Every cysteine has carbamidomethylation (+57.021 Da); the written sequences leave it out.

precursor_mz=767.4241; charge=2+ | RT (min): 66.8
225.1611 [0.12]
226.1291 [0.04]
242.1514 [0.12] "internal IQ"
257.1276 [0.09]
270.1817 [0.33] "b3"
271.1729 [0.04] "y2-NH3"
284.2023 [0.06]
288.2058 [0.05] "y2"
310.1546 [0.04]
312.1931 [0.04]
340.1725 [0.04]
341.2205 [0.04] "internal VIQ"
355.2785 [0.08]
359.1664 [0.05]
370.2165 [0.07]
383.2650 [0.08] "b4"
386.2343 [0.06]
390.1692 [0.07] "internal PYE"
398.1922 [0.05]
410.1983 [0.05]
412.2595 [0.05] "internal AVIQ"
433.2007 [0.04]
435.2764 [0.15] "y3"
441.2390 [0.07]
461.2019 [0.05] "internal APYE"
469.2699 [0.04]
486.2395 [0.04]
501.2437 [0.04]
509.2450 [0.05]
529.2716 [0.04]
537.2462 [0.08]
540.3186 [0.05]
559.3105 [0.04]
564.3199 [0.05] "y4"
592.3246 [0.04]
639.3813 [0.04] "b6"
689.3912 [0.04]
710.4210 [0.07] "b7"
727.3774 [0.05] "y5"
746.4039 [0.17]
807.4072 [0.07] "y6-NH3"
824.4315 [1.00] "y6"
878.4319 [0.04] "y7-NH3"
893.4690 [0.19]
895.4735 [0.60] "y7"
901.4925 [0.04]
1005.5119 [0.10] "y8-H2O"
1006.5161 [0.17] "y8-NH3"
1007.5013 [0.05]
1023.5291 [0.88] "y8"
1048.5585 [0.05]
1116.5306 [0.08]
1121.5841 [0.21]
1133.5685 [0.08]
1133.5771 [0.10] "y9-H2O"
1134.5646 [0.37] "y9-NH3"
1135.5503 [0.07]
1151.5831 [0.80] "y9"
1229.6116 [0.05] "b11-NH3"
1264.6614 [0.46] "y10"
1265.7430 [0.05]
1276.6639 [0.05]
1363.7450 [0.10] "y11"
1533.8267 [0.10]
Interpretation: VAVIQQAPYEFLR
Est. probability: 99%
Error: -1.0 ppm
Neutral mass: 1532.834 Da
Order not shown by the fragments: V1-A2, L12-R13

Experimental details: The sample material stems from Oncorhynchus mykiss. Experimental condition: material: posterior intestinal mucosa; treatment: mock exposure (sterile tryptic soya broth); time: 3 days post exposure; extract: FASP tryptic digest. The protease here was trypsin. The instrument used was TripleTOF 5600.